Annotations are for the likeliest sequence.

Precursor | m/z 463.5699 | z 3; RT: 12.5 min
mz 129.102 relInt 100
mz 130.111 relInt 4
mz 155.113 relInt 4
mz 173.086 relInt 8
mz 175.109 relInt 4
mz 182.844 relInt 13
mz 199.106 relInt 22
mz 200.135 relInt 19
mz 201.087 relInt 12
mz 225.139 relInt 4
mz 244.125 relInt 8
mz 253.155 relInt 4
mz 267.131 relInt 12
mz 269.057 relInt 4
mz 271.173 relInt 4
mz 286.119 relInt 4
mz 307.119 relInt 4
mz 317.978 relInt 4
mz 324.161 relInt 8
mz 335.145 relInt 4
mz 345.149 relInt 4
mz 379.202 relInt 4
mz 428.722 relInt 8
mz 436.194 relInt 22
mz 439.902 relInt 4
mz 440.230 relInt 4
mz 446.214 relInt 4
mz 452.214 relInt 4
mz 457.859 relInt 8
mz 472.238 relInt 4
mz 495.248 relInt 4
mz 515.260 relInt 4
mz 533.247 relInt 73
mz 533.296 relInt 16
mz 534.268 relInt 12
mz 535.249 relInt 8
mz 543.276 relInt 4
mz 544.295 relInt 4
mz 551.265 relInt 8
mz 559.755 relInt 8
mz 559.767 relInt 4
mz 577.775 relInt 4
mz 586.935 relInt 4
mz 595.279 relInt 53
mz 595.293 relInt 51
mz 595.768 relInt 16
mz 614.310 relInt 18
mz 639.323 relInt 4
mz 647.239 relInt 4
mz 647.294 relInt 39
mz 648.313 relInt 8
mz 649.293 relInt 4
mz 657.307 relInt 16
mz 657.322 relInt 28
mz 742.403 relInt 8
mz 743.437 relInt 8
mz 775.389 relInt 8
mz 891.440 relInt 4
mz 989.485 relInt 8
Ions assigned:
199.106: internal-PT
200.135: b2
201.087: internal-AE
244.125: internal-DK
253.155: b3-H2O
267.131: y4^2
271.173: b3
324.161: y5^2
335.145: y2
379.202: y6-H2O^2
428.722: b8^2
436.194: y3
472.238: internal-EVDK
495.248: y8^2
515.260: y4-H2O
533.247: y4
551.265: y9-NH3^2
559.767: y9^2
595.279: y10^2
614.310: b6
647.294: y5
742.403: b7
775.389: y6
989.485: y8
Possible sequences: {"AKAEVDKNPTC(+57.02)R": "99%"}
Chemical formula: C56H97N19O20S | Calculated monoisotopic mass: 1387.6878 Da | Explained intensity: 48% | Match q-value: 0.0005 | Neutral mass: 1387.688 Da | Residues whose order the peaks leave open: A1-K2, V5-D6, C11-R12

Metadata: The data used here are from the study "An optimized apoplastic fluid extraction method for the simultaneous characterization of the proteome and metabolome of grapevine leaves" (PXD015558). Species: Vitis vinifera. Experimental condition: material: leaf apoplastic fluid; extract: apoplastic proteins, methanol/ammonium acetate precipitated, in-gel trypsin digest. Proteolysis: trypsin. Measurements were performed with TripleTOF 6600 as the instrument.